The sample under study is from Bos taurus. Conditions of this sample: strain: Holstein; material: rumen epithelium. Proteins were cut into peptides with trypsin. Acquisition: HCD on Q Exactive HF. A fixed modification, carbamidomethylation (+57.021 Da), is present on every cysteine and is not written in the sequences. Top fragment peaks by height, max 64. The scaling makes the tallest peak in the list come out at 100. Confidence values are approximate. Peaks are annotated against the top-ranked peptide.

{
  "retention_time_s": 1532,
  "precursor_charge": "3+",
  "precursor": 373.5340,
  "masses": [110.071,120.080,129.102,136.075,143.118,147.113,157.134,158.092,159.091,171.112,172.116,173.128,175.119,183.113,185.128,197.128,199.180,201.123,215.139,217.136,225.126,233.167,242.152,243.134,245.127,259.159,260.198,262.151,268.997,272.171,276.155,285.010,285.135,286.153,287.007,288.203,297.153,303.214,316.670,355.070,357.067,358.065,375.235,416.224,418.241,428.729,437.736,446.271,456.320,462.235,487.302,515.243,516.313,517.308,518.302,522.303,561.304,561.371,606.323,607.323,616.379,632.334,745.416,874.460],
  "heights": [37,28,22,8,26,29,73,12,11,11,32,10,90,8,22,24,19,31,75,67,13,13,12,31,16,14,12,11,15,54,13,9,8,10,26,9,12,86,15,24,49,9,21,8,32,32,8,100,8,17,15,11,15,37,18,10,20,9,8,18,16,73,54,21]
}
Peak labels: 175.119 y1 | 303.214 y2 | 418.241 y3 | 517.308 y4 | 259.159 y4(2+) | 632.334 y5 | 316.670 y5(2+) | 745.416 y6 | 874.460 y7 | 437.736 y7(2+) | 158.092 y1-NH3 | 428.729 y7-H2O(2+) | 217.136 a2
Likeliest peptide: MLELDVDKR
Match confidence: firm, 99%
Modifications: none
Share of listed intensity explained: 33%
Cleavages seen: 7 of 8
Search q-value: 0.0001
Protein match: Mitogen-activated protein kinase 13 (MAPK13, Q3T0N5)
Location: 288-296
Taxon: Bos taurus
Observed mass: 1117.580 Da
Order taken from the database: M1-L2